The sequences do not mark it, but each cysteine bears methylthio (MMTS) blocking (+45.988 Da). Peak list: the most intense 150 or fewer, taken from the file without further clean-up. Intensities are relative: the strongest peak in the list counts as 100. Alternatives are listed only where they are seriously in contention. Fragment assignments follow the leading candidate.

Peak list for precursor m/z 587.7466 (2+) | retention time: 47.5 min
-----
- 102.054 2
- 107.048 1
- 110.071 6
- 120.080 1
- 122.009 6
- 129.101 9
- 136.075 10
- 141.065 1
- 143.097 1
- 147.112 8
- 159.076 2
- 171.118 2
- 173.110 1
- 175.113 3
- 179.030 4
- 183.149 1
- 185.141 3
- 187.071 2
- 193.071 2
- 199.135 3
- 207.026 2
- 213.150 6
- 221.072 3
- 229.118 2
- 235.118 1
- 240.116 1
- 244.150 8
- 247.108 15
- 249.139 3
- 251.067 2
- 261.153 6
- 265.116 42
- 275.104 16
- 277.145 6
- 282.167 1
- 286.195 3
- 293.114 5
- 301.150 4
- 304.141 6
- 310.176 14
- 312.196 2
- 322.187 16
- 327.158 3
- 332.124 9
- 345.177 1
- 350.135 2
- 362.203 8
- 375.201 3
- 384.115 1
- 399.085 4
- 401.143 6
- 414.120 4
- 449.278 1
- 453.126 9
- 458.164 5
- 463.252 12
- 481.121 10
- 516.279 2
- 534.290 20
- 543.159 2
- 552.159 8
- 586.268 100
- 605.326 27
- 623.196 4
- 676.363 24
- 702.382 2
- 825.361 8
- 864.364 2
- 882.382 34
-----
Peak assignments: y1+ +K at 147.112, y2+ +N at 261.153, y3+ +T at 362.203, y4+ +T at 463.252, y5+ +A at 534.290, y6+ +A at 605.326, y7+ +A at 676.363, y8+ +C at 825.361, y9+ +G at 882.382, b2+ +EY at 293.114, b3+ +G at 350.135, y1-H2O+ at 129.101, y3-NH3+ at 345.177, y5-H2O+ at 516.279, y9-H2O+ at 864.364, b2-H2O+ at 275.104, b3-H2O+ at 332.124, b4-H2O+ at 481.121, b5-H2O+ at 552.159, b6-H2O+ at 623.196, a1+ at 102.054, a2+ at 265.116, internal-GC-CO at 179.030, internal-GC at 207.026, immonium Y at 136.075
Proposed peptide: EYGCAAATTNK
Estimated probability: 99%
Modified residues: only the fixed ones; Monoisotopic mass: 1173.4794 Da; Mass error: -0.7 ppm; Explained intensity: 51%; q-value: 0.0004; Species: Heligmosomoides polygyrus; Observed mass: 1173.479 Da; Order taken from the database: E1-Y2

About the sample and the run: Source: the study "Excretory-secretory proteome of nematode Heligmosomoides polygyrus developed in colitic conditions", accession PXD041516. The biological source of the sample is Heligmosomoides polygyrus bakeri. L4 larvae collected 6 days post infection, cultured in vitro by sex; excretory-secretory proteins trypsin digested; LC-MS/MS on LTQ Orbitrap Elite (HCD); Mascot search against NCBInr Nematoda. Conditions of this sample: material: excretory-secretory products; time: L4 stage (6 days post infection). Proteins were subjected to digestion with trypsin. Instrument used: LTQ Orbitrap Elite.